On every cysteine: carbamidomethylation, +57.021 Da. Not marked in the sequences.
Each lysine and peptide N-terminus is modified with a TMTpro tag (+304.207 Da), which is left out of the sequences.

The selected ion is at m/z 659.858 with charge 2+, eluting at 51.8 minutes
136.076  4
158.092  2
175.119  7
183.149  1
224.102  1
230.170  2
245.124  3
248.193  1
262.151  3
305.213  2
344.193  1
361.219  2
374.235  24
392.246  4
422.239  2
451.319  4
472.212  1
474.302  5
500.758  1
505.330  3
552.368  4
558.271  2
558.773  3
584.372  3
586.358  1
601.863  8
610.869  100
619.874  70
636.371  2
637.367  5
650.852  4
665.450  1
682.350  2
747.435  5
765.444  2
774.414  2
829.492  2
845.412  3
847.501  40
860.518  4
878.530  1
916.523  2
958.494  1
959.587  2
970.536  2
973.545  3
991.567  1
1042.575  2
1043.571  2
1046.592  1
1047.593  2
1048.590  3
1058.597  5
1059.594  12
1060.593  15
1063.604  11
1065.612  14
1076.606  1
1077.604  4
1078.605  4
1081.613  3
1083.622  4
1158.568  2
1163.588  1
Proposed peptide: S(ph)PLYLVSR
Match probability: 99%
Chemical formula: C51[13C]7H97N12[15N]2O18P | Calculated monoisotopic mass: 1317.7018 Da | Intensity explained: 46% | Backbone bonds with an ion: 6 of 7 | Order taken from the database: P2-L3
Explained peaks: 175.119 (y1); 262.151 (y2); 361.219 (y3); 474.302 (y4); 637.367 (y5); 847.501 (y7); 472.212 (b1); 682.350 (b3); 845.412 (b4); 958.494 (b5); 158.092 (y1-NH3); 245.124 (y2-NH3); 344.193 (y3-NH3); 829.492 (y7-H2O); 584.372 (b3-H3PO4); 747.435 (b4-H3PO4); 860.518 (b5-H3PO4); 959.587 (b6-H3PO4); 610.869 (precursor-H3PO4^2+); 650.852 (precursor-H2O^2+); 586.358 (PLYLV internal); 136.076 (imm. Y); 305.213 (cleaved tag)

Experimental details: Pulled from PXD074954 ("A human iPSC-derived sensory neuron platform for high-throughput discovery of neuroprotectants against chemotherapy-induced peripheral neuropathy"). Source organism: Homo sapiens. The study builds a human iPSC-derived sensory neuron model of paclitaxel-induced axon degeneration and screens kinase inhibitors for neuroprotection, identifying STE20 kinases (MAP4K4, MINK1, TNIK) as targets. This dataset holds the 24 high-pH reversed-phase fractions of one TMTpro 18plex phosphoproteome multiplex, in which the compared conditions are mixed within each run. Sample conditions: run type: fraction series; extract: Fe-NTA phosphopeptide enrichment; fraction: 5. Cleavage enzyme: trypsin. Instrument: Orbitrap Ascend, HCD.